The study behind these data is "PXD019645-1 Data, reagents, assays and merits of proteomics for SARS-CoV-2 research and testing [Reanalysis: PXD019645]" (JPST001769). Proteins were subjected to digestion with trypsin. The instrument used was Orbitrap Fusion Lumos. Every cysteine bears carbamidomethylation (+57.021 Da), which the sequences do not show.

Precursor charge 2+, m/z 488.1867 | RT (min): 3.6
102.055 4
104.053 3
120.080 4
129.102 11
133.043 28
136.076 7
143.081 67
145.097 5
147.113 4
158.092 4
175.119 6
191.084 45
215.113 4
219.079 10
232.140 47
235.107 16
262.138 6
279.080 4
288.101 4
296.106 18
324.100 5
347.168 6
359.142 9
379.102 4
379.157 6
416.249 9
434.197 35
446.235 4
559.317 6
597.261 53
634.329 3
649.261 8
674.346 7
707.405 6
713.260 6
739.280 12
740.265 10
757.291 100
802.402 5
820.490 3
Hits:
1. SMCYSDGR (near certain)
Modified residues: only the fixed ones
Chemical formula: C37H58N12O15S2
Calculated mass: 974.3586 Da
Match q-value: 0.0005
Neutral mass: 974.359 Da
Labelled peaks:
* 104.053 = imm(M)
* 133.043 = imm(C(cam))
* 136.076 = imm(Y)
* 158.092 = y1-NH3+
* 175.119 = y1+
* 191.084 = a2+
* 215.113 = y2-NH3+
* 219.079 = b2+
* 232.140 = y2+
* 296.106 = internal-CY-CO
* 324.100 = internal-CY
* 347.168 = y3+
* 434.197 = y4+
* 597.261 = y5+
* 739.280 = y6-H2O+
* 740.265 = y6-NH3+
* 757.291 = y6+